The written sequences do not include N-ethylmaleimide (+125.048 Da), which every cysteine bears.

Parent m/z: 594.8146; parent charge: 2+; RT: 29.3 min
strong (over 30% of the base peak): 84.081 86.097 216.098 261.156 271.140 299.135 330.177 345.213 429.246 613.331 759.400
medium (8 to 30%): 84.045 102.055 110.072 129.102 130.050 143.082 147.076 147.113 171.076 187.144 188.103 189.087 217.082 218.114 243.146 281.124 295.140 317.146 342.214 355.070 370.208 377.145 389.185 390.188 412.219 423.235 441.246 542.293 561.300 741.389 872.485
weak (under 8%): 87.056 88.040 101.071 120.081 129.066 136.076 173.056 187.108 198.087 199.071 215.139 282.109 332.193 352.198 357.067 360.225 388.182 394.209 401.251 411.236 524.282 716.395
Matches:
1) NTTIPTK(gg)TAQ 99%
Modified residues: a diglycine remnant of ubiquitin on K7
Calculated mass: 1187.6146 Da
Mass error: +0.0 ppm
Matched intensity: 46%
Source protein: Heat shock protein hsp-1 (hsp-1, P09446)
Organism: Caenorhabditis elegans
Termini: one end was not made by the enzyme
Order not fixed by the main ion series: N1-T2, P5-T6, K7-T8
Fragment assignments:
y1 147.076
y2 218.114
y4 561.300
y6 759.400
y7 872.485
b2 216.098
b3 317.146
y1-H2O 129.066
y1-NH3 130.050
y6-H2O 741.389
b2-H2O 198.087
b2-NH3 199.071
b3-H2O 299.135
b4-H2O 412.219
a1 87.056
a2 188.103
PTK(gg)-H2O internal 423.235
PTK(gg) internal 441.246
PTK(gg)T internal 542.293
PTK(gg)TA internal 613.331
Q-NH3 immonium 84.045
L/I immonium 86.097
Q immonium 101.071

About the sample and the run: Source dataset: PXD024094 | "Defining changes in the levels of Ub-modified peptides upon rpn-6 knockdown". Sample organism: Caenorhabditis elegans. Conditions of this sample: material: whole worms; genotype: wild type; time: day 5 of adulthood; extract: diGly (K-ε-GG) peptide enrichment; treatment: rpn-6 RNAi. Enzyme: trypsin. The fragmentation method was HCD, and the measurements were made on Q Exactive HF.